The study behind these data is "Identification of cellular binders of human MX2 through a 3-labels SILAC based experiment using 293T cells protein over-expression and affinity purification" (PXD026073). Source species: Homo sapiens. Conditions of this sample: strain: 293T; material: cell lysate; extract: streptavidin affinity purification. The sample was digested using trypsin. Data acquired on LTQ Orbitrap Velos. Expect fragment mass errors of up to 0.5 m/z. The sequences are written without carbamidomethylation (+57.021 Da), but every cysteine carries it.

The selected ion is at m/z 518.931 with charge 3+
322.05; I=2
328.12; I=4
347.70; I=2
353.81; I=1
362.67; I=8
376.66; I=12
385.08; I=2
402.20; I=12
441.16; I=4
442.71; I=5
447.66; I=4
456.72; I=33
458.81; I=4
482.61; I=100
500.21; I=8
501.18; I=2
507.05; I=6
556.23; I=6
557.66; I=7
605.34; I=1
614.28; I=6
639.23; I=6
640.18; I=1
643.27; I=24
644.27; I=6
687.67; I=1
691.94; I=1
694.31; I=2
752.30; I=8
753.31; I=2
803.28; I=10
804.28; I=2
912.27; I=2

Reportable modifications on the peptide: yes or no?
Yes, specifically a heavy SILAC label on R2 and a heavy SILAC label on R12.

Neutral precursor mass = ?
1553.771 Da, found by subtracting 1.00728 from the m/z and multiplying the difference by 3.

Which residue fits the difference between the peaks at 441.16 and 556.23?
The observed gap, 115.07, agrees with the residue mass of aspartate (D), 115.03.

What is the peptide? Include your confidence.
{"AR[Label:13C(6)]FEELCSDLFR[Label:13C(6)]": "99%"}

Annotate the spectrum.
328.12: y2
441.16: y3
556.23: y4
643.27: y5
322.05: y5 2+
803.28: y6
402.20: y6 2+
458.81: y7 2+
639.23: b5
752.30: b6
376.66: b6 2+
912.27: b7
456.72: b7 2+
500.21: b8 2+
557.66: b9 2+
614.28: b10 2+
447.66: b7-H2O 2+
640.18: b5 isotope
644.27: y5 isotope
753.31: b6 isotope
804.28: y6 isotope